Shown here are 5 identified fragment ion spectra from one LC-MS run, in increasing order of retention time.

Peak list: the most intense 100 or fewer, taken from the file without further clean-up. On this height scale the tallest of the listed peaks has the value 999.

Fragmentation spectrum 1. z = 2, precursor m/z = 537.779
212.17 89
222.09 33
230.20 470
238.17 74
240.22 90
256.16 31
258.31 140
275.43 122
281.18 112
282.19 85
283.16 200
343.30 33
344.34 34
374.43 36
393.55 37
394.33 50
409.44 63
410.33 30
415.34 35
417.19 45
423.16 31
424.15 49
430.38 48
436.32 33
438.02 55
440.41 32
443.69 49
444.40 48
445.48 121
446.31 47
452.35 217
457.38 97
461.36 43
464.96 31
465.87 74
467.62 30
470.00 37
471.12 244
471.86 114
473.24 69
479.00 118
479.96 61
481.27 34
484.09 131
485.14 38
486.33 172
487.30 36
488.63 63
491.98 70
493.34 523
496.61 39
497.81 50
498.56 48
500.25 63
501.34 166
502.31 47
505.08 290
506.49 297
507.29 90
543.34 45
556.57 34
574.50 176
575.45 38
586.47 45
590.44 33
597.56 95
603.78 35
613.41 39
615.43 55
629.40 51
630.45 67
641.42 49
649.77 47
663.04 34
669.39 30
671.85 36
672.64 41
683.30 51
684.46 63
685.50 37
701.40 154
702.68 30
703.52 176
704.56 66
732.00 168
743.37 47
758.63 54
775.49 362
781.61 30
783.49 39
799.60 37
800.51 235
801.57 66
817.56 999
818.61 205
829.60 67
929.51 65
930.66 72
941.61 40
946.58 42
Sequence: (+57.02)-SLNEEAVKK
Assignment confidence: 85%
Share of listed intensity explained: 38% | Bonds covered: 7 of 8 | Taxon: Homo sapiens
Peak annotations: 817.56: y7, 230.20: a2, 800.51: b7, 818.61: y7 iso1, 703.52: y6, 574.50: y5, 501.34: b4, 701.40: b6, 258.31: b2, 275.43: y2, 445.48: y4, 240.22: b2-H2O, 930.66: y8, 630.45: b5, 704.56: y6 iso1, 801.57: b7 iso1, 684.46: b6-NH3, 446.31: y4 iso1, 502.31: b4 iso1, 613.41: b5-NH3, 783.49: b7-NH3, 575.45: y5 iso1, 799.60: y7-H2O, 374.43: y3, 344.34: a3

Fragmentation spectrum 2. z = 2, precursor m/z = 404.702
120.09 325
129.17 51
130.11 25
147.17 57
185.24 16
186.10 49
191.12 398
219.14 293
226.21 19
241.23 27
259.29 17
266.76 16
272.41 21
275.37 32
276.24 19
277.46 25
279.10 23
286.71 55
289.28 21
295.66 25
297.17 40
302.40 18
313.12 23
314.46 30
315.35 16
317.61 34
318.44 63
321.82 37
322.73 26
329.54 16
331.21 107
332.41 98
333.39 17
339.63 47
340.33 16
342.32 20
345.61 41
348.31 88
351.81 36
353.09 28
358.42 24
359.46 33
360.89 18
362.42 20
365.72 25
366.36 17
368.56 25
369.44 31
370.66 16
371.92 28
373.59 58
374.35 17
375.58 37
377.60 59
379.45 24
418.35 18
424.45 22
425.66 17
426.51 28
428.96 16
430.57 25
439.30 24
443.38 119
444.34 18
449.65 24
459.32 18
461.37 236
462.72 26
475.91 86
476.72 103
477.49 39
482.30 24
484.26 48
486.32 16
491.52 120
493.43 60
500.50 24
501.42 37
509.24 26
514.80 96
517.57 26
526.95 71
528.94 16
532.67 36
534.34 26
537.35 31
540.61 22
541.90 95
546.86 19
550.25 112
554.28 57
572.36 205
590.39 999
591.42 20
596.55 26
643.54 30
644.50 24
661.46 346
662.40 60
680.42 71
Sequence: FAEEGKK
Assignment confidence: 99%
Share of listed intensity explained: 47% | Bonds covered: 5 of 6 | Taxon: Homo sapiens
Peak annotations: 590.39: y5, 191.12: a2, 661.46: y6, 219.14: b2, 461.37: y4, 572.36: y5-H2O, 443.38: y4-H2O, 331.21: y6 2+ or b3-NH3, 348.31: b3, 147.17: y1, 129.17: y1-H2O, 275.37: y2, 534.34: b5, 591.42: y5 iso1

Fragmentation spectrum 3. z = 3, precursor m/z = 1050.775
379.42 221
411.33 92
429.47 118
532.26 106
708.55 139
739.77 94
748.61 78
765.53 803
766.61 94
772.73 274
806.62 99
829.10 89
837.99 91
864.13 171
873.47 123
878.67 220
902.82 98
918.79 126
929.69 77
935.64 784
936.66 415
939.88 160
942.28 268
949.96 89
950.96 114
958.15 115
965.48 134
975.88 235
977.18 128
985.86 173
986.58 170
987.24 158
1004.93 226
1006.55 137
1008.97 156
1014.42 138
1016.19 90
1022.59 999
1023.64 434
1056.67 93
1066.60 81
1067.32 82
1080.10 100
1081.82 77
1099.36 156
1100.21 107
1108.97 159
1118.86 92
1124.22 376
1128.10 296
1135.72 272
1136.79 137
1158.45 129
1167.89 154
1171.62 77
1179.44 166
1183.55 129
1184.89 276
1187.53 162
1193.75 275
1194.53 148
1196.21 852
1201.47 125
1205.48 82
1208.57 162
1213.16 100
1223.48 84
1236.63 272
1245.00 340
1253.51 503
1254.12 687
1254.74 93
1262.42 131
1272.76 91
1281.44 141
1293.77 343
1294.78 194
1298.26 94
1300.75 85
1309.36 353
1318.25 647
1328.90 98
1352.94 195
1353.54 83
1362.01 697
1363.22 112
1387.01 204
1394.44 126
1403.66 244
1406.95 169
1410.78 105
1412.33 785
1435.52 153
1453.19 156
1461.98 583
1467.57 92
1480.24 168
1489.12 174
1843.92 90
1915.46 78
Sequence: EVVTSEDGSDC(+57.02)PEAMDLGTLSGIGTLDGFR, carrying a sodium ion in place of a proton (+21.982 Da) at an undetermined site
Assignment confidence: 90%
Taxon: Homo sapiens
Peak annotations: 1022.59: y10, 1196.21: y23 2+, 765.53: y7, 1412.33: y27 2+, 935.64: y9, 1362.01: y26 2+, 1318.25: y25 2+, 1461.98: y28 2+, 1253.51: y24 2+, 1023.64: y10 iso1, 936.66: y9 iso1, 1124.22: y21 2+, 1309.36: y25-H2O 2+, 1293.77: y13, 1128.10: b22-H2O 2+, 1193.75: b23 2+, 772.73: y15 2+, 1236.63: y12, 1135.72: y11, 379.42: y3, 878.67: y8, 1387.01: b27 2+, 1294.78: y13 iso1, 864.13: b16-H2O 2+, 986.58: y19 2+, 1406.95: y14, 1179.44: b11, 1167.89: y22 2+, 708.55: y6, 1136.79: y11 iso1, 958.15: b18 2+, 1213.16: b24-H2O 2+, 766.61: y7 iso1, 411.33: b4-H2O, 837.99: y16 2+, 1272.76: b25 2+, 829.10: y16-H2O 2+, 1066.60: y20 2+, 748.61: y7-NH3

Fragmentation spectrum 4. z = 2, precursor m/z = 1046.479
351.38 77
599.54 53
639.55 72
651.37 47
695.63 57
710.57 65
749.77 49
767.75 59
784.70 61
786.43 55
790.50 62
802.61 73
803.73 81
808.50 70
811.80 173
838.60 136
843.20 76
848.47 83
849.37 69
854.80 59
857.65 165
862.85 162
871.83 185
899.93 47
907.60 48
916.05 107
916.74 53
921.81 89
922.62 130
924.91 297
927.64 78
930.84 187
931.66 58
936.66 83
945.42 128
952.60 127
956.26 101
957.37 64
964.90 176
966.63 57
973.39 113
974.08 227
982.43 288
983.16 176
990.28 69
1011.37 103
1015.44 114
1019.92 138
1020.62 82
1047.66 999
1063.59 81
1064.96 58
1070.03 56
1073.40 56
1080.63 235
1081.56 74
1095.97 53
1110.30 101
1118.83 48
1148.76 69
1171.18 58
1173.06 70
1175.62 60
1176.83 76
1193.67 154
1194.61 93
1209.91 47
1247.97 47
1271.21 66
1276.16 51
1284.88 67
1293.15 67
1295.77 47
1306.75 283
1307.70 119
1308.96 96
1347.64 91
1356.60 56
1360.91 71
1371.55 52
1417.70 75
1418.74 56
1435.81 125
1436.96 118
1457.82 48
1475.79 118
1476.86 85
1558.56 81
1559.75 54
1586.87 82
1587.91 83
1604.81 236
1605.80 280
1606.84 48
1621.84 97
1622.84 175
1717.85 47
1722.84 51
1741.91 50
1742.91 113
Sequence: EDLIWELLNQAQEHFGK, carrying a sodium ion in place of a proton (+21.982 Da) at an undetermined site
Assignment confidence: 90%
Taxon: Homo sapiens
Peak annotations: 924.91: y15 2+, 982.43: y16 2+, 1605.80: b13 iso1, 1604.81: b13, 811.80: y13 2+, 1435.81: y12, 1475.79: b12, 1436.96: y12 iso1, 1621.84: y13, 1347.64: b11, 1476.86: b12 iso1, 1587.91: b13-H2O iso1, 1586.87: b13-H2O, 351.38: y3, 1417.70: y12-H2O, 808.50: b6, 1148.76: b9, 1284.88: y11, 790.50: b6-H2O, 1741.91: b14, 1457.82: b12-H2O, 1717.85: y14-NH3

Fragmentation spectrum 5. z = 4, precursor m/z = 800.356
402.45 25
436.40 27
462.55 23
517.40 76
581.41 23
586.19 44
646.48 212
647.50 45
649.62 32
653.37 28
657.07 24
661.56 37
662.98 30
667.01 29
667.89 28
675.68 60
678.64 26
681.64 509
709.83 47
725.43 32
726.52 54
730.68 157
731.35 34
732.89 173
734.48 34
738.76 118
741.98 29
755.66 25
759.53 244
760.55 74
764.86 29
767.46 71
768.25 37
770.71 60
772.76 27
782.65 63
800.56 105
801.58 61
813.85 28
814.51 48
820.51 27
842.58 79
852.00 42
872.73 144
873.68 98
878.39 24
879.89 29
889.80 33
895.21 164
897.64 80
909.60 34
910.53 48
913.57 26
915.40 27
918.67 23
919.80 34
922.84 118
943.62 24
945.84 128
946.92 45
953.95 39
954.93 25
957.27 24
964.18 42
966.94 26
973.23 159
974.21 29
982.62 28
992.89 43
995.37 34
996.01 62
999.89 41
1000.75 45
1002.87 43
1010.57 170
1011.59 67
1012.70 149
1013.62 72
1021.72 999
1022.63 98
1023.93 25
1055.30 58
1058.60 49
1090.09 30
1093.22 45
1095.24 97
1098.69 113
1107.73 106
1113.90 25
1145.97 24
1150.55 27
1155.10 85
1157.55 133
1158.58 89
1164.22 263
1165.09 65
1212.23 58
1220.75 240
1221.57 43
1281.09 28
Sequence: DVDKEFYLFPTVFDENESLLLEDNIR with a calcium ion in place of two protons (+37.947 Da) (unlocalised)
Assignment confidence: 90%
Taxon: Homo sapiens
Peak annotations: 1021.72: y17 2+, 1164.22: b19 2+, 759.53: y6, 1220.75: b20 2+, 646.48: y5, 1010.57: b8, 973.23: y16 2+, 1012.70: y17-H2O 2+, 872.73: y7, 1157.55: b9, 922.84: y15 2+, 1098.69: b18-H2O 2+, 1107.73: b18 2+, 873.68: y7 iso1, 1095.24: y18 2+, 1158.58: b9 iso1, 1155.10: b19-H2O 2+, 897.64: b7, 517.40: y4, 760.55: y6 iso1, 1011.59: b8 iso1, 647.50: y5 iso1, 734.48: b6, 402.45: y3

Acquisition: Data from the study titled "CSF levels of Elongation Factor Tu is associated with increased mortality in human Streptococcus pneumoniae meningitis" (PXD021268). Sampled organism(s): Homo sapiens. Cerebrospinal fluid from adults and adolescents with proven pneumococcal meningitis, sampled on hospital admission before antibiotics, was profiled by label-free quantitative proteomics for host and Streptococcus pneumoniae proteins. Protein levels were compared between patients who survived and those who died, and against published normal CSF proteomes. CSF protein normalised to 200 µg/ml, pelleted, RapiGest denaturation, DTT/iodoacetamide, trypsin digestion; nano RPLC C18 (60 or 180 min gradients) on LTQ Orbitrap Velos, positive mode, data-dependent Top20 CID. Recorded for this sample: material: cerebrospinal fluid; clinical group: pneumococcal meningitis; time: hospital admission, before antibiotics. Enzyme: trypsin. MS/MS fragmentation: CID. Fragment m/z values are accurate only to about 0.5.